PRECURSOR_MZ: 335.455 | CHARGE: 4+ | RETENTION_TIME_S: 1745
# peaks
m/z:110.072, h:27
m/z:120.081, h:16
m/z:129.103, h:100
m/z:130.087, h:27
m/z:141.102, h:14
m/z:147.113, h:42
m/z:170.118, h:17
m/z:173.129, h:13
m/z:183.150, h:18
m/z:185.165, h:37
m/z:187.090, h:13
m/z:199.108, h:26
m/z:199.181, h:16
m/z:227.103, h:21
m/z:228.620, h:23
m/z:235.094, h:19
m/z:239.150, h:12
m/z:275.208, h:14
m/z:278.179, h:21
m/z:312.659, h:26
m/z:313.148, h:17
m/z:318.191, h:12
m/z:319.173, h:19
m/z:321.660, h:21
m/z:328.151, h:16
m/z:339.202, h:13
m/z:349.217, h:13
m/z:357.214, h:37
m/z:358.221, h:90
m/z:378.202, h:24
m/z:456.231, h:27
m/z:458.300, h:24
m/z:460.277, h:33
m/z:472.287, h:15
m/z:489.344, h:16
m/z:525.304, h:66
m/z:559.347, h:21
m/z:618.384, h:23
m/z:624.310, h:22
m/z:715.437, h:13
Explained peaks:
147.11	y1
275.21	y2
489.34	y4
618.38	y5
715.44	y6
358.22	y6++
239.15	y6+++
357.21	b3
525.30	b5
129.10	y1-H2O
130.09	y1-NH3
349.22	y6-H2O++
339.20	b3-H2O
328.15	int(PET)
Candidate: KEVPAVPETLKK
ID confidence: almost certain
Mods: none | Bond coverage: 7 of 11 | Source protein: Large ribosomal subunit protein uL30 (RPL7, P18124) | Position in protein: 9-20 | Protein's organism: Homo sapiens | Order not fixed by the main ion series: K1-V3, P4-A5, T9-L10

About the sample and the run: Sample organism: Homo sapiens. The sample: treatment: SP1 motif DNA; method: label-free; digestion: trypsin and LysC. Proteins were cut into peptides with trypsin. The method of fragmentation was HCD.